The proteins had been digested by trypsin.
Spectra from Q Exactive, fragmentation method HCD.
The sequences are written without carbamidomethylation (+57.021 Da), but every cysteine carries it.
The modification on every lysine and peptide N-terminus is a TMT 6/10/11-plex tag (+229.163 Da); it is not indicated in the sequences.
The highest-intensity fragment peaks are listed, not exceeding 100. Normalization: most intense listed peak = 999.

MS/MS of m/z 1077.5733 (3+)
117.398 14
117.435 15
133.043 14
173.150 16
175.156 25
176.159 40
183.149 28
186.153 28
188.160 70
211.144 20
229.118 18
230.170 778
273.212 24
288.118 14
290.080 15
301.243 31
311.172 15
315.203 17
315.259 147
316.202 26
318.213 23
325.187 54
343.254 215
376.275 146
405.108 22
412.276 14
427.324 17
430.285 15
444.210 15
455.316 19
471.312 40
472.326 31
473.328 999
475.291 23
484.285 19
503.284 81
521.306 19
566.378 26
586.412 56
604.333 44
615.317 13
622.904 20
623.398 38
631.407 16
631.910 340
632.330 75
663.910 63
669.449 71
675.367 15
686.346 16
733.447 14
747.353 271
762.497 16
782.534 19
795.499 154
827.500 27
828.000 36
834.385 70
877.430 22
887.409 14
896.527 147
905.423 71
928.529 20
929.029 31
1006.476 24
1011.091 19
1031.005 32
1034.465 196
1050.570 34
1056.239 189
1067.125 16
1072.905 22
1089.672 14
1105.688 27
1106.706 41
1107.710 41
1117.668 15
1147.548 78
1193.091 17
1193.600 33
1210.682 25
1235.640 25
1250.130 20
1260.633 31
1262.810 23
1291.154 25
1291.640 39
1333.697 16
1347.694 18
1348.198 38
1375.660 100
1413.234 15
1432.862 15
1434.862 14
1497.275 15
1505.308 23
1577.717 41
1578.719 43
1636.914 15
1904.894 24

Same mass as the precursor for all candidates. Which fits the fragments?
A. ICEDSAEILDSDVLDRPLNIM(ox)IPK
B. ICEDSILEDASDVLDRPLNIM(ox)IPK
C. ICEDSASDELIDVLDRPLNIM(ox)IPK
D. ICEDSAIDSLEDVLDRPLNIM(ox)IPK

Best fit: A
Matches among the b and y ions: 21 for A, 17 for B, 16 for C and 16 for D.

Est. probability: 99%
Annotated peaks:
376.275: y1
473.328: y2
586.412: y3
733.447: y4
663.910: y9(2+)
827.500: y12(2+)
928.529: y14(2+)
343.254: b1
503.284: b2
632.330: b3
747.353: b4
834.385: b5
905.423: b6
1034.465: b7
1147.548: b8
1260.633: b9
1375.660: b10
1577.717: b12
1904.894: b15
1031.005: b16(2+)
1193.091: b19(2+)
455.316: y2-18
669.449: y4-64
782.534: y5-64
1106.706: y8-64
1262.810: y9-64
631.910: y9-64(2+)
795.499: y12-64(2+)
896.527: y14-64(2+)
887.409: b6-18
315.259: a1
475.291: a2
604.333: a3
877.430: a6
1006.476: a7
1056.239: parent-64(3+)
183.149: int. PL-28
211.144: int. PL
229.118: int. LD
288.118: int. SAE
290.080: int. CE
325.187: int. PLN
405.108: int. CED
484.285: int. VLDR
133.043: immonium C(cam)
230.170: tag ion
828.000: y12(2+) isotope
929.029: y14(2+) isotope
1107.710: y8-64 isotope
1193.600: b19(2+) isotope
1578.719: b12 isotope